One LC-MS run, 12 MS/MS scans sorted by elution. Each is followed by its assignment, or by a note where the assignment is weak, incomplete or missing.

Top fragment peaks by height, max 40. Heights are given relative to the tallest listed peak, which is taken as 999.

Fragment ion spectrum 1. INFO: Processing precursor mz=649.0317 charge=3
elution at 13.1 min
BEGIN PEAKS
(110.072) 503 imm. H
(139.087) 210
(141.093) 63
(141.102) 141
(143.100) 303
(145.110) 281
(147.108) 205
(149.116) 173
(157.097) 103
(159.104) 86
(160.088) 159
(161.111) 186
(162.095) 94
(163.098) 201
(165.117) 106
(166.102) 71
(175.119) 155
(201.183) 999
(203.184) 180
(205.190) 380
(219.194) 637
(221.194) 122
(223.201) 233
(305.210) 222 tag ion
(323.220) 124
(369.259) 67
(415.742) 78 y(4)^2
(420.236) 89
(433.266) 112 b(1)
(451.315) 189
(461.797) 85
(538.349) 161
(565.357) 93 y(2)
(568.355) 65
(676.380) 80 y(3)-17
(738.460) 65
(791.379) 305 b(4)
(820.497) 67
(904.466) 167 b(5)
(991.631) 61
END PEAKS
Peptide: [iTRAQ8plex]-QQDDIPIHQK[iTRAQ8plex]N isolated at M+1
Posterior probability: 70%
Runners-up: none found

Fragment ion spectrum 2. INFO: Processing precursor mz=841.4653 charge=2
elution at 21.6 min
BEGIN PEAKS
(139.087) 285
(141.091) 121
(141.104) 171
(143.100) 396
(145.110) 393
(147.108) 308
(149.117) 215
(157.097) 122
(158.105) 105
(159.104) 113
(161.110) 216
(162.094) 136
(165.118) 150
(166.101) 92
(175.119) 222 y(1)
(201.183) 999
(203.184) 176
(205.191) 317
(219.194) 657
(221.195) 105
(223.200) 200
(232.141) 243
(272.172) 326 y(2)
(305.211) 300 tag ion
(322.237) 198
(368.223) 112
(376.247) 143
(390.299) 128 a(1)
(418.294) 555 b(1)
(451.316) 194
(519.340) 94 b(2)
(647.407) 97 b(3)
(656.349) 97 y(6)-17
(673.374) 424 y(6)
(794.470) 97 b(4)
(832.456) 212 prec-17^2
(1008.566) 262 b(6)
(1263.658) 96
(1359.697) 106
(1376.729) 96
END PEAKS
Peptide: [iTRAQ8plex]-LTQFVDSTGRPR isolated at M+1
Posterior probability: 99%
Runners-up: none found
Calculated monoisotopic mass: 1679.9262 Da
Backbone bonds with an ion: 7 of 11
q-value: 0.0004

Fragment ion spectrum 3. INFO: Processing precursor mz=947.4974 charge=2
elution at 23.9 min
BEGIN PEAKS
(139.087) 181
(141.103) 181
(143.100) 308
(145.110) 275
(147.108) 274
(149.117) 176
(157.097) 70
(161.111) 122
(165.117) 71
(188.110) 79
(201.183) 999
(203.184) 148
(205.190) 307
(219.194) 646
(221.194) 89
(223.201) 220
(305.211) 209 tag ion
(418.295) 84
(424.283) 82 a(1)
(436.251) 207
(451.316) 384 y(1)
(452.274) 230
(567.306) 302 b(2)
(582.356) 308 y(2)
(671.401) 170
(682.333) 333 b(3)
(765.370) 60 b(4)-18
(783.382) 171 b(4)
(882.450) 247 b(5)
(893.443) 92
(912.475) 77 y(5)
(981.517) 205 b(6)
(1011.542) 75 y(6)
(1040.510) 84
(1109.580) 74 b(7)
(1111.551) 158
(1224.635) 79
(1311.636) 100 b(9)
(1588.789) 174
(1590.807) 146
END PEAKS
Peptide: [iTRAQ8plex]-FDDTVVQSDMK[iTRAQ8plex] isolated at M+1
Posterior probability: 99%
Runners-up: none found
Calculated monoisotopic mass: 1891.9811 Da
Backbone bonds with an ion: 8 of 10
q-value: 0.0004
Protein: Heat shock protein 8 (A0A3Q1G0U8)

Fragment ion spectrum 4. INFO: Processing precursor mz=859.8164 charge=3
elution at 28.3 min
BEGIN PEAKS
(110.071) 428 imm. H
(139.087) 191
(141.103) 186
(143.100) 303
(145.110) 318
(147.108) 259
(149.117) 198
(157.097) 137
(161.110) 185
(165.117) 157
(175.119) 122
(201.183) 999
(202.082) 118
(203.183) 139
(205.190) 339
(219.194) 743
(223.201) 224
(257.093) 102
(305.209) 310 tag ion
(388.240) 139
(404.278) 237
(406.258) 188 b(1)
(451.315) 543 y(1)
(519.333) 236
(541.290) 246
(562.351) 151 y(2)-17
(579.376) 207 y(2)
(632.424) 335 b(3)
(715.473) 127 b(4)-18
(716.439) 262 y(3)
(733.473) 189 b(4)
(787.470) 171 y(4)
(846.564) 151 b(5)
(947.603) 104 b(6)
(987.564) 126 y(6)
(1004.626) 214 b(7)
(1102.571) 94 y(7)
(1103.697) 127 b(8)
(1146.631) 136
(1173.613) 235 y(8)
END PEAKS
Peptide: [iTRAQ8plex]-TLLTLTGVN[Deamidated]SVADAEAHQK[iTRAQ8plex]
Posterior probability: 60%
Runners-up: [iTRAQ8plex]-TLLTLTGVNSVADAEAHQK[iTRAQ8plex] isolated at M+1 (confidence 30%)
Either deamidation, or the instrument picked a heavier isotope.
Protein: Glycerol-3-phosphate phosphatase (A0A3Q1FK47)

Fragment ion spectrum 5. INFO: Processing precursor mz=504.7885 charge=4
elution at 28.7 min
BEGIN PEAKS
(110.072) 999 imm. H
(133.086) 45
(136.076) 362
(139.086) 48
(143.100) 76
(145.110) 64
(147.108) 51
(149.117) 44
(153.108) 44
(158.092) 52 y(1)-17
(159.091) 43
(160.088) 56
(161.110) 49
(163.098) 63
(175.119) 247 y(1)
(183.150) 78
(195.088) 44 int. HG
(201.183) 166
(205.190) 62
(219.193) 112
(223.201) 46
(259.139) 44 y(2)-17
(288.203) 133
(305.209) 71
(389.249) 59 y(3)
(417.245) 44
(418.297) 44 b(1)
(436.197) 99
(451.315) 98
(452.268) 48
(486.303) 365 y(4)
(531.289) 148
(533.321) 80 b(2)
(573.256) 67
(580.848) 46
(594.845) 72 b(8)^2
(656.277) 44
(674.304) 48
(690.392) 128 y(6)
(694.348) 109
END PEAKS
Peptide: [iTRAQ8plex]-LDTIRDGLHGFPITR isolated at M+1
Posterior probability: 99%
Runners-up: none found
Calculated monoisotopic mass: 2014.1267 Da
Backbone bonds with an ion: 7 of 14
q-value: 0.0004
Protein: Hemopexin (A0A3Q1ENM3)

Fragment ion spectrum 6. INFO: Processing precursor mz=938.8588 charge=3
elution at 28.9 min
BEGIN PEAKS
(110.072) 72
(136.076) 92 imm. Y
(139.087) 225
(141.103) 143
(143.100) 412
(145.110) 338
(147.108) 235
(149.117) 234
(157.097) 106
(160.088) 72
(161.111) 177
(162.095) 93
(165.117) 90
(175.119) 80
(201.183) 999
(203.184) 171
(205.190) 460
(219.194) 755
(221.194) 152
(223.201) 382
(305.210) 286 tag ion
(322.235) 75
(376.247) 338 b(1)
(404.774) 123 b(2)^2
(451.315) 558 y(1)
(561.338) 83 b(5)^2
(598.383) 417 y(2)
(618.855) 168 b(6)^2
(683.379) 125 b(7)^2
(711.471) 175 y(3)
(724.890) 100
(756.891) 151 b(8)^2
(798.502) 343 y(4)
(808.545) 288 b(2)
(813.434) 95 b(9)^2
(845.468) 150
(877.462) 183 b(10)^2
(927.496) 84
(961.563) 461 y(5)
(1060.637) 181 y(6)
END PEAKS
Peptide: [iTRAQ8plex]-AK[iTRAQ8plex]PTDDEM[Oxidation]LQVYSLFK[iTRAQ8plex] isolated at M+1
Posterior probability: 99%
Runners-up: none found
Calculated monoisotopic mass: 2812.5449 Da
Backbone bonds with an ion: 13 of 15
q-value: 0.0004

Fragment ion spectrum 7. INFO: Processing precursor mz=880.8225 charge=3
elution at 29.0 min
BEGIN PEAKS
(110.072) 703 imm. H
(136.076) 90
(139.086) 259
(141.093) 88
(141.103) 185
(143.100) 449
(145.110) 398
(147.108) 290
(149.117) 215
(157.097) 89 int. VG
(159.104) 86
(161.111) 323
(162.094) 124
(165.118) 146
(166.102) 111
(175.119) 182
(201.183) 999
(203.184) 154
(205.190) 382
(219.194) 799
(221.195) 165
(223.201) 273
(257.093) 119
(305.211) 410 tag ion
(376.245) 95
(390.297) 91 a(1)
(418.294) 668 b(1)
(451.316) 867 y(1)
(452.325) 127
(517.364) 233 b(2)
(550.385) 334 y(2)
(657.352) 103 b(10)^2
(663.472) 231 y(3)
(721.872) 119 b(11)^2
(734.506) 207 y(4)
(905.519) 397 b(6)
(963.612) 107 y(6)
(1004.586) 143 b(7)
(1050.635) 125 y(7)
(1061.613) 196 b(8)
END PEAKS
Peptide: [iTRAQ8plex]-IVSSVDVGHDEFSTQALVK[iTRAQ8plex] isolated at M+1
Posterior probability: 99%
Runners-up: none found
Calculated monoisotopic mass: 2638.4428 Da
Backbone bonds with an ion: 13 of 18
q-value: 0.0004
Protein: Spectrin beta chain (A0A3Q1EEU2)

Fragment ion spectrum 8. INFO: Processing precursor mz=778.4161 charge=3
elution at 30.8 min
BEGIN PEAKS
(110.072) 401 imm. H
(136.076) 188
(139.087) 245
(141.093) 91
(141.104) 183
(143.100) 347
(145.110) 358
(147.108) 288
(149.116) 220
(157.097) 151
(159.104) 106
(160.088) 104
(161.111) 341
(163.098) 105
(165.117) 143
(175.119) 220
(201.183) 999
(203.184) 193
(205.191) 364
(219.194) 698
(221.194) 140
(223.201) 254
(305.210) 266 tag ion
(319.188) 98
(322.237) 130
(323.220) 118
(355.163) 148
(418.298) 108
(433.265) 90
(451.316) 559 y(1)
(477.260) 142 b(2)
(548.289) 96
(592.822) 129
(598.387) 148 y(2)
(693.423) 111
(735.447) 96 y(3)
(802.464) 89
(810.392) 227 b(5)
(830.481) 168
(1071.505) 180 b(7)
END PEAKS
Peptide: [iTRAQ8plex]-GDAFDFNVALQDHFK[iTRAQ8plex] isolated at M+1
Posterior probability: 98%
Runners-up: none found
Calculated monoisotopic mass: 2331.2109 Da
Backbone bonds with an ion: 6 of 14
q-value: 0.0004

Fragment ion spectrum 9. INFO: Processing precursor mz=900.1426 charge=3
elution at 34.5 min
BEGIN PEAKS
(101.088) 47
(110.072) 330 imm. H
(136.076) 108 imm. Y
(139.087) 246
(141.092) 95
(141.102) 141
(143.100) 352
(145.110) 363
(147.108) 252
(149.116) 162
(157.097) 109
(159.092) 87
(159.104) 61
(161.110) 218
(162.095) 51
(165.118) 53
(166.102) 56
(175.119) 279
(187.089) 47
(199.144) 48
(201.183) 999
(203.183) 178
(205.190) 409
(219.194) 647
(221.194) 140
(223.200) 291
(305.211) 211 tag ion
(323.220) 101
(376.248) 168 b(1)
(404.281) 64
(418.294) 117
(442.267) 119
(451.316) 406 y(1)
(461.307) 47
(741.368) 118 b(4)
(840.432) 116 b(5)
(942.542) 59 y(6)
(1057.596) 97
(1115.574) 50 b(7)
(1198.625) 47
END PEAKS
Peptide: [iTRAQ8plex]-ASYDVFQLEFHNGAYSLK[iTRAQ8plex] isolated at M+1
Posterior probability: 60%
Runners-up: [iTRAQ8plex]-ASYDVFQLEFHN[Deamidated]GAYSLK[iTRAQ8plex] (confidence 10%)
Either deamidation, or the instrument picked a heavier isotope.

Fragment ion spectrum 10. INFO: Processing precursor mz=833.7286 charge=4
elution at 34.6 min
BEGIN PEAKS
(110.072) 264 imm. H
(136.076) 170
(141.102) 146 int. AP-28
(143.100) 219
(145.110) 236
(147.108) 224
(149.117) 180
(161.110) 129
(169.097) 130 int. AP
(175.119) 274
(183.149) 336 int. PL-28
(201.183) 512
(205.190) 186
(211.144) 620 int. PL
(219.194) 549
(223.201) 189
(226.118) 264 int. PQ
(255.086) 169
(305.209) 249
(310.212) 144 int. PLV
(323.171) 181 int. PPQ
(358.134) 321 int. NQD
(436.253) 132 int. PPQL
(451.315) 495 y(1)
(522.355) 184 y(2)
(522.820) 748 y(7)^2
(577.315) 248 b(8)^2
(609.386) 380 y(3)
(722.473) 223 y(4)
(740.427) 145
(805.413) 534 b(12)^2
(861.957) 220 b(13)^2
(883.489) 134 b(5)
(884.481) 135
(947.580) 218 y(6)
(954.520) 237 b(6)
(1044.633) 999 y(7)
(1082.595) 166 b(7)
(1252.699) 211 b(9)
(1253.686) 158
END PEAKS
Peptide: [iTRAQ8plex]-QAHELAQAVNQDLIAAPLVPPQLSAK[iTRAQ8plex] isolated at M+1
Posterior probability: 99%
Runners-up: none found
Calculated monoisotopic mass: 3329.8921 Da
Backbone bonds with an ion: 13 of 25
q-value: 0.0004
Protein: NADH-ubiquinone oxidoreductase 75 kDa subunit, mitochondrial (A0A3Q1FZ46)

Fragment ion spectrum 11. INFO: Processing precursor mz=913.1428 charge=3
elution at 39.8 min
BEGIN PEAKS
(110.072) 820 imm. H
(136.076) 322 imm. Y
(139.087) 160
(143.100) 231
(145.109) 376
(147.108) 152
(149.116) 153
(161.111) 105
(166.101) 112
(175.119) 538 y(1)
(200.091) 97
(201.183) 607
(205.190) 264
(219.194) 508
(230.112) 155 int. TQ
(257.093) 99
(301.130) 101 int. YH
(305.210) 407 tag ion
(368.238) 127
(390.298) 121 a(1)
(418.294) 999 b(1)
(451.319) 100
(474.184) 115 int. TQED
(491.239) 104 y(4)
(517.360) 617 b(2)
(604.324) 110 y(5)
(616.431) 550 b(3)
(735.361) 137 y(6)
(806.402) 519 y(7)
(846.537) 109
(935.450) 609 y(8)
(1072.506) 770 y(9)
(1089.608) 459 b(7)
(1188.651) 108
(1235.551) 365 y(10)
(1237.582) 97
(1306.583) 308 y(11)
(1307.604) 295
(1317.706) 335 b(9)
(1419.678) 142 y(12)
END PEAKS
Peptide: [iTRAQ8plex]-LVVTQEDVELAYHEAMINMAR isolated at M+1
Posterior probability: 99%
Runners-up: none found
Calculated monoisotopic mass: 2735.3929 Da
Backbone bonds with an ion: 14 of 20
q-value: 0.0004
Protein: Selenide, water dikinase 1 (A0A3Q1FVN2)

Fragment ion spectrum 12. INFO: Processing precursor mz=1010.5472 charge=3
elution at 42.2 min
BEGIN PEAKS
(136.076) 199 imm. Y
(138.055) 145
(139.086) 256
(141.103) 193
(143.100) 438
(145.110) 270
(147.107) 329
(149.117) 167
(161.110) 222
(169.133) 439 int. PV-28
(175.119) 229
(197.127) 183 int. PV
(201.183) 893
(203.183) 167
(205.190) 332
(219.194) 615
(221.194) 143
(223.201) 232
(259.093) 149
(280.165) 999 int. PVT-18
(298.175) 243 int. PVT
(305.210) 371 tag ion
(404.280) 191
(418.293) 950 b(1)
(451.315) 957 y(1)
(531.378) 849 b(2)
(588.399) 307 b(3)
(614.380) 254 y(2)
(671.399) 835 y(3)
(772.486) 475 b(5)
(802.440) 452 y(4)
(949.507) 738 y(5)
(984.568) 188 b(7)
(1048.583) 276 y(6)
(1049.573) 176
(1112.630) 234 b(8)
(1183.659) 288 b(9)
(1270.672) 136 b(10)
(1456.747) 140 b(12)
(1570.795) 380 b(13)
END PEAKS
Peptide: [iTRAQ8plex]-LLGPSPDQASADNPVTLVFMGYK[iTRAQ8plex] isolated at M+1
Posterior probability: 99%
Runners-up: none found
Calculated monoisotopic mass: 3027.6201 Da
Backbone bonds with an ion: 16 of 22
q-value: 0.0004
Protein: Paralemmin-1 (A0A3Q1GEN4)

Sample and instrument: The sample derives from Acanthochromis polyacanthus. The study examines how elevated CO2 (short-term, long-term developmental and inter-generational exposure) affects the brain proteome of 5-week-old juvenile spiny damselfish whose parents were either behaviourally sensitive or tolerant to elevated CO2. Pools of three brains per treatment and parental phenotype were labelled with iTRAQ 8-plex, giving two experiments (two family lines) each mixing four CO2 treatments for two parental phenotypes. Digest: trypsin. Analysis was carried out on Q Exactive HF.